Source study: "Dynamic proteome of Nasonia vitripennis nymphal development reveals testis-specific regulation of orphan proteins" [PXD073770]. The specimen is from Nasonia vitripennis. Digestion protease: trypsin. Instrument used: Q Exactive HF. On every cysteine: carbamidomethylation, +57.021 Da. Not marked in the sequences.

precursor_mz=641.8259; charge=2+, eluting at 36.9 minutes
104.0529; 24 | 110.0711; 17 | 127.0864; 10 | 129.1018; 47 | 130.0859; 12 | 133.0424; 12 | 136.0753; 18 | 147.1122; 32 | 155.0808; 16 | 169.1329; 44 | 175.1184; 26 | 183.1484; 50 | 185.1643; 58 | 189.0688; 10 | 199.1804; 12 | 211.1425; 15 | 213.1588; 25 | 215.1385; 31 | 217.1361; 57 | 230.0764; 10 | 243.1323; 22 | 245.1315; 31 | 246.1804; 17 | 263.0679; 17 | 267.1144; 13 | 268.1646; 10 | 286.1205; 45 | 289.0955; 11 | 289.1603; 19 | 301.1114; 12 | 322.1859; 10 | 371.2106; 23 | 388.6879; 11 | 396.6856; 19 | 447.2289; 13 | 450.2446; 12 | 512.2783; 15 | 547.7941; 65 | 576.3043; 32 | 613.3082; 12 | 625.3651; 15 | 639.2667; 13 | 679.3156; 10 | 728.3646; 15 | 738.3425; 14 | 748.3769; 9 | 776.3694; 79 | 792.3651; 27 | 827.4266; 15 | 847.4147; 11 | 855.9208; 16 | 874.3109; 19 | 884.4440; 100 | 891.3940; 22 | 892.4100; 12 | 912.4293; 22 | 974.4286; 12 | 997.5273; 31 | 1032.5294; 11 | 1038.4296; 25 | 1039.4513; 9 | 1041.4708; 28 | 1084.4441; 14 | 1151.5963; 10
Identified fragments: 147.1122: y1, 246.1804: y2, 512.2783: y4, 625.3651: y5, 827.4266: y7, 884.4440: y8, 997.5273: y9, 547.7941: y10++, 1151.5963: y11, 576.3043: y11++, 189.0688: b2, 286.1205: b3, 129.1018: y1-H2O, 130.0859: y1-NH3, 268.1646: internal GPL, 104.0529: immonium M, 110.0711: immonium H
Best hit: MGPLGSDIHEVK, almost certain
Formula: C55H91N15O18S
Monoisotopic mass: 1281.6387 Da
Share of listed intensity explained: 34%
Bond coverage: 9 of 11
Source protein: Microtubule-actin cross-linking factor 1 (A0A7M7Q4I4)
Species: Nasonia vitripennis
Neutral mass: 1281.637 Da
Residues whose order the peaks leave open: S6-D7, H9-E10
Probable second peptide in the scan: LEEGNQYQFR (2+, m/z 642.30): 175.1184: y1, 243.1323: b2, 322.1859: y2, 450.2446: y3, 613.3082: y4, 912.4293: y7, 1041.4708: y8